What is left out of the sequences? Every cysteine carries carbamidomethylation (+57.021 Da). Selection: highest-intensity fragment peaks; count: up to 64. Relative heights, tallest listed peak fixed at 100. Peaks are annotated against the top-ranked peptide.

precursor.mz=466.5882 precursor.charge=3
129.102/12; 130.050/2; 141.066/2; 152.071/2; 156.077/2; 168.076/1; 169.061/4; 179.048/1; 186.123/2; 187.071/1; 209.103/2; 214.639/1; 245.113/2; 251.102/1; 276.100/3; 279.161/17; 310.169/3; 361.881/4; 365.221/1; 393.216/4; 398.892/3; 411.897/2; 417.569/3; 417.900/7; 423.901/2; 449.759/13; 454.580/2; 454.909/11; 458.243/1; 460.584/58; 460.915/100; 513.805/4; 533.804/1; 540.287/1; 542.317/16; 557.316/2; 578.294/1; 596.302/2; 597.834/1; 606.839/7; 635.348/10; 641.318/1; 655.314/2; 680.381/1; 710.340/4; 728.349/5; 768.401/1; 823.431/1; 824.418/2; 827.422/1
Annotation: 245.113 = y2 +PE, 557.316 = y4 +RR, 279.161 = y4^2, 393.216 = y6^2 +ID, 449.759 = y7^2 +I, 513.805 = y8^2 +K, 542.317 = y9^2 +G, 361.881 = y9^3, 606.839 = y10^2 +E, 635.348 = y11^2 +G, 423.901 = y11^3, 130.050 = y1-H2O, 540.287 = y4-NH3, 655.314 = y5-NH3, 768.401 = y6-NH3, 533.804 = y9-NH3^2, 597.834 = y10-H2O^2, 168.076 = b2-H2O, 169.061 = b2-NH3, 596.302 = b6-NH3, 823.431 = b8-H2O, 824.418 = b8-NH3, 460.584 = precursor-H2O^3, 460.915 = precursor-NH3^3, 186.123 = int(GK), 187.071 = int(GE)
Peptide candidates:
1. QGEGKIIDRRPE 99%
PTMs: none; Explained intensity: 79%; Cleavages seen: 8 of 11; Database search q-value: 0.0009; Taxon: Homo sapiens; Observed mass: 1396.743 Da; Stretches of unproven order: I7-D8, P11-E12

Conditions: Sample origin: Homo sapiens. The sample: strain: HEK 293T; extract: chymotrypsin digest. Digestion protease: chymotrypsin. Spectra were acquired by HCD fragmentation; the instrument was Q Exactive.